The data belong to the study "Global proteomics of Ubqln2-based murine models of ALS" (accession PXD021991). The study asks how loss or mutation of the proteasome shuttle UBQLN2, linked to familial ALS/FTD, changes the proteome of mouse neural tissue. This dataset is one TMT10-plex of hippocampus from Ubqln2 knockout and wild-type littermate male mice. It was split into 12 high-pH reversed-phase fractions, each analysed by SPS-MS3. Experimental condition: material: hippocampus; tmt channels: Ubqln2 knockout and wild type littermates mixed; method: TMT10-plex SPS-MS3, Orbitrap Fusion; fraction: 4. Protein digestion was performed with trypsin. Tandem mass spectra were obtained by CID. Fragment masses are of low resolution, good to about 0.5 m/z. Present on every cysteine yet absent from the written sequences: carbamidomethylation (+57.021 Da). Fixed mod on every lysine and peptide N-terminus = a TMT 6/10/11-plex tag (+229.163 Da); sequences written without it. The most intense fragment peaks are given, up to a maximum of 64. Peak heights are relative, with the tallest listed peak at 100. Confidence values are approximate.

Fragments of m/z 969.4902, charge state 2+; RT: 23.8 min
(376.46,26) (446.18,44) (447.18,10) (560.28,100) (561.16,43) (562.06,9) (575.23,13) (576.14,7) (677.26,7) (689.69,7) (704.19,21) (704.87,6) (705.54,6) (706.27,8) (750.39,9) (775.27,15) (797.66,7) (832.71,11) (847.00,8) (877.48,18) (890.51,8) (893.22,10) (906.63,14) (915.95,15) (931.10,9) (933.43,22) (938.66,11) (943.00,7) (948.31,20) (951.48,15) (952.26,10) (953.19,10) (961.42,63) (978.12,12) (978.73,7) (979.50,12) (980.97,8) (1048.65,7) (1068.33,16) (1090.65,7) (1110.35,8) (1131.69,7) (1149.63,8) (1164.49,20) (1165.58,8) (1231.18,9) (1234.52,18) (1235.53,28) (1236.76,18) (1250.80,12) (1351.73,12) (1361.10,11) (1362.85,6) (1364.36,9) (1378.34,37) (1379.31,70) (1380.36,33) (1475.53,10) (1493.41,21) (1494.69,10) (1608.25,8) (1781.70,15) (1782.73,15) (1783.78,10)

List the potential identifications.
TDEEAGQTSTEPSK
Conf.: near certain

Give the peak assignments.
y3 at 560.28, y6 at 877.48, y10 at 1234.52, b2 at 446.18, b3 at 575.23, b4 at 704.19, b5 at 775.27, b11 at 1378.34, b12 at 1475.53, b2 13C at 447.18, y3 13C at 561.16

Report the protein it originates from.
Protein zer-1 homolog (Zer1, Q80ZJ6, Mus musculus), residues 313 to 326.